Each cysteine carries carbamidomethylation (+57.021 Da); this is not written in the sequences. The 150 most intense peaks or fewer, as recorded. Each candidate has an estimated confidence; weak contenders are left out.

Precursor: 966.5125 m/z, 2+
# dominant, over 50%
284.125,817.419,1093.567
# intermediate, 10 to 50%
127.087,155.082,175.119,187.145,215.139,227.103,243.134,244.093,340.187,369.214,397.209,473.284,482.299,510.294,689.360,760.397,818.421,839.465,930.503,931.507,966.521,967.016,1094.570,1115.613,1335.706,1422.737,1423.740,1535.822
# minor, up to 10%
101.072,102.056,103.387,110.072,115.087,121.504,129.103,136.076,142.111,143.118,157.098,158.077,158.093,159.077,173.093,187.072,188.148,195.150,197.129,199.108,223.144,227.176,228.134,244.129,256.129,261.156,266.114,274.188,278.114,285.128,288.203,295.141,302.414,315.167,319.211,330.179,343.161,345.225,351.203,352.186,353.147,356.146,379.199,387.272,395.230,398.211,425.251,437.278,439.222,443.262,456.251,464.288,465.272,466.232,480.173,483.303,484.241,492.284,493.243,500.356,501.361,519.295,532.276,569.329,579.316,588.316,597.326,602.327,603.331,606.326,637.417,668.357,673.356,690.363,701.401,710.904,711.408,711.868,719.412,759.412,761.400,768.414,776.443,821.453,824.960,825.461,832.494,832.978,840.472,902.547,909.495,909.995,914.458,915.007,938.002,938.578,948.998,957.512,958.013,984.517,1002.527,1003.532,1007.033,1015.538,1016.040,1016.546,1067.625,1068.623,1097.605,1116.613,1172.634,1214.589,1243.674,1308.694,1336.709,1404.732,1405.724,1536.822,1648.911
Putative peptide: GPELLSK(gg)YIGASEQAVR
Est. probability: 99%
Calculated mass: 1931.0112 Da; Error: -0.4 ppm; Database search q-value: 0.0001; Protein: Peroxisomal ATPase PEX1 (PEX1, O43933); Protein positions: 907-923; Precursor neutral mass: 1931.010 Da; Order not shown by the fragments: none
Peak annotations:
101.072: Q immonium
102.056: E immonium
127.087: a2
136.076: Y immonium
155.082: b2
158.093: y1-NH3
159.077: AS internal
175.119: y1
199.108: PE-CO internal
215.139: EL-CO internal
227.103: PE internal
227.176: LL internal
243.134: EL internal
256.129: a3
266.114: b3-H2O
274.188: y2
284.125: b3
285.128: b3 isotope
330.179: SK(gg) internal
340.187: PEL internal
345.225: y3
369.214: a4
379.199: b4-H2O
397.209: b4
398.211: b4 isotope
425.251: LSK(gg)-H2O internal
443.262: LSK(gg) internal
473.284: y4
482.299: a5
483.303: a5 isotope
492.284: b5-H2O
493.243: SK(gg)Y internal
510.294: b5
519.295: K(gg)YI internal
569.329: a6
579.316: b6-H2O
597.326: b6
602.327: y5
603.331: y5 isotope
606.326: LSK(gg)Y internal
668.357: y11²⁺
689.360: y6
690.363: y6 isotope
711.868: y12²⁺
759.412: y13-H2O²⁺
760.397: y7
761.400: y7 isotope
768.414: y13²⁺
817.419: y8
818.421: y8 isotope
821.453: b7-H2O
824.960: y14²⁺
825.461: y14²⁺ isotope
839.465: b7
840.472: b7 isotope
930.503: y9
931.507: y9 isotope
938.002: y16²⁺
957.512: p-H2O²⁺
958.013: p-H2O²⁺ isotope
966.521: p²⁺
967.016: p²⁺ isotope
984.517: b8-H2O
1002.527: b8
1003.532: b8 isotope
1093.567: y10
1094.570: y10 isotope
1097.605: b9-H2O
1115.613: b9
1116.613: b9 isotope
1172.634: b10
1243.674: b11
1335.706: y11
1336.709: y11 isotope
1404.732: y12-H2O
1405.724: y12-H2O isotope
1422.737: y12
1423.740: y12 isotope
1535.822: y13
1536.822: y13 isotope
1648.911: y14

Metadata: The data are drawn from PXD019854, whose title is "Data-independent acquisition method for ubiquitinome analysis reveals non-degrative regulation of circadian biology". Derived from Homo sapiens. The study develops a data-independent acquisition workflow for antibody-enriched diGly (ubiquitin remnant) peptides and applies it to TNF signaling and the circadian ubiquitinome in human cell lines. Experimental condition: strain: U2OS; material: cells; treatment: MG132 (proteasome inhibitor); dose: 10 µM; time: 4 h; medium: DMEM with 10% fetal bovine serum; extract: diGly (K-ε-GG) antibody enrichment; fraction: pool P2. Digestion enzyme: trypsin. Instrument and fragmentation method: Q Exactive, HCD.